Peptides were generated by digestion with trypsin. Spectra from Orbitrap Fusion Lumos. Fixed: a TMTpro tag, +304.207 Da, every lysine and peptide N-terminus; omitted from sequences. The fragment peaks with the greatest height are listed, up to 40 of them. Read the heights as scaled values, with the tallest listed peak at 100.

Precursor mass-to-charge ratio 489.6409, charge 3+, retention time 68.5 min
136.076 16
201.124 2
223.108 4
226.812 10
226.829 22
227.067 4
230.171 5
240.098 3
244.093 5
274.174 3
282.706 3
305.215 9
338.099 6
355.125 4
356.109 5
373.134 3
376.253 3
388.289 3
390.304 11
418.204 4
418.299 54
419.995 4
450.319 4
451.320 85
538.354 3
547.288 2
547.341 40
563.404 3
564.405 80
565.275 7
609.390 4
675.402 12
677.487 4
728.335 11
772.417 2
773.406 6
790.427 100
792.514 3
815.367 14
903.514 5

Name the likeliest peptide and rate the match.
IEQDILK (strong, 95%)

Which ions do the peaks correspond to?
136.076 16 none
201.124 2 none
223.108 4 none
226.812 10 none
226.829 22 none
227.067 4 none
230.171 5 none
240.098 3 none
244.093 5 QD internal
274.174 3 none
282.706 3 y2²⁺
305.215 9 tag ion
338.099 6 none
355.125 4 EQD-H2O internal
356.109 5 none
373.134 3 EQD internal
376.253 3 none
388.289 3 none
390.304 11 a1
418.204 4 none
418.299 54 b1
419.995 4 none
450.319 4 none
451.320 85 y1
538.354 3 none
547.288 2 none
547.341 40 b2
563.404 3 none
564.405 80 y2
565.275 7 none
609.390 4 none
675.402 12 b3
677.487 4 y3
728.335 11 none
772.417 2 b4-H2O
773.406 6 b4-NH3
790.427 100 b4
792.514 3 y4
815.367 14 none
903.514 5 b5

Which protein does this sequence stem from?
Nucleotide sugar epimerase/dehydratase (wbpM, Q6MMD5), residues 332 to 338.